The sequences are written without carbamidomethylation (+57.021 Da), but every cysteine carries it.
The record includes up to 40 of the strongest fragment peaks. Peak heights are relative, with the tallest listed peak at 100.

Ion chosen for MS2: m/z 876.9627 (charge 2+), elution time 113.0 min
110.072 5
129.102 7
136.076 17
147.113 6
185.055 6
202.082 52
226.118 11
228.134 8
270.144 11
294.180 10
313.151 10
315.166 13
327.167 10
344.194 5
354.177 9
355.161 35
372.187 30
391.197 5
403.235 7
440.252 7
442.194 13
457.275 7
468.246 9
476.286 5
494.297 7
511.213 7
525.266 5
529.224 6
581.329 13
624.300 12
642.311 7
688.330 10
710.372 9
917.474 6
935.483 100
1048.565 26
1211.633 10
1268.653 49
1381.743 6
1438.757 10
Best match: SNLGIGYLPQESSIFK
Assignment confidence: 99%
Mods: none
Bond coverage: 12 of 15
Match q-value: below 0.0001
Source protein: ABC-transporter ATP-binding protein (yhbG, A0AAI8MKP1)
Position in protein: 76-91
Observed mass: 1751.911 Da
Residues the ladder does not order: S1-N2, P9-Q10, S13-I14
Matched peaks: y1-H2O (129.102); imm Y (136.076); y1 (147.113); b2-NH3 (185.055); b2 (202.082); internal PQ (226.118); internal NL (228.134); y2 (294.180); b3 (315.166); a4 (344.194); b4-H2O (354.177); b4-NH3 (355.161); b4 (372.187); internal GIGY (391.197); internal PQES (442.194); y8++ (468.246); y4-H2O (476.286); y4 (494.297); b6-NH3 (525.266); internal PQESS (529.224); y5 (581.329); internal PQESSI (642.311); b7-NH3 (688.330); y6 (710.372); y8-H2O (917.474); y8 (935.483); y9 (1048.565); y10 (1211.633); y11 (1268.653); y12 (1381.743); y13 (1438.757)

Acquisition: Material from Helicobacter cinaedi CCUG 18818 = ATCC BAA-847 was analysed. Conditions of this sample: strain: ATCC BAA-847. The digestion used trypsin. Run on Q Exactive HF.